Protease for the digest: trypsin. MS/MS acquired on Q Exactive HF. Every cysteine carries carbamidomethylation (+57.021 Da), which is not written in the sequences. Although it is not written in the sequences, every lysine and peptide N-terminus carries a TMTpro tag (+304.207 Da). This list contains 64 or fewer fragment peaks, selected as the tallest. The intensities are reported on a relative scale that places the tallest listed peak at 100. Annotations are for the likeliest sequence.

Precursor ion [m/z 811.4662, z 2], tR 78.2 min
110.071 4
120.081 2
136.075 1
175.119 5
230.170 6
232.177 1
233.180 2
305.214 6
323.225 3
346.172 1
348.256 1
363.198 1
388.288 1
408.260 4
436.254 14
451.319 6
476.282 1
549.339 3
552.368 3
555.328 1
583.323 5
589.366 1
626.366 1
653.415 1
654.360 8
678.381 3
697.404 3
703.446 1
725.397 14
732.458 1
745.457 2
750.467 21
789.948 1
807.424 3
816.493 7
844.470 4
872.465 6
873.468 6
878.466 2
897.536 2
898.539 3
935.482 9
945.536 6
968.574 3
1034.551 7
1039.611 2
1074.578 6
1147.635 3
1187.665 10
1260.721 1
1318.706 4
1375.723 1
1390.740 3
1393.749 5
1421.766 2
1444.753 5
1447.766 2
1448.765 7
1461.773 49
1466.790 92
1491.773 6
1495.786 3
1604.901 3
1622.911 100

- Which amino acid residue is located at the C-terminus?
  K, lysine.

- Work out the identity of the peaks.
  120.081 is imm. F, 305.214 is cleaved tag, 408.260 is a(1), 436.254 is b(1), 451.319 is y(1), 552.368 is y(2), 555.328 is a(2), 583.323 is b(2), 626.366 is a(3), 653.415 is y(3), 654.360 is b(3), 697.404 is a(4), 725.397 is b(4), 732.458 is y(4)-H2O, 750.467 is y(4), 844.470 is a(5), 872.465 is b(5), 873.468 is b(5) M+1, 897.536 is y(5), 968.574 is y(6), 1039.611 is y(7)

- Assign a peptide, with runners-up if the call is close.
  MFAAFPTTK, 99%

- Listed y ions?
  y1, y2, y3, y4, y5, y6 and y7.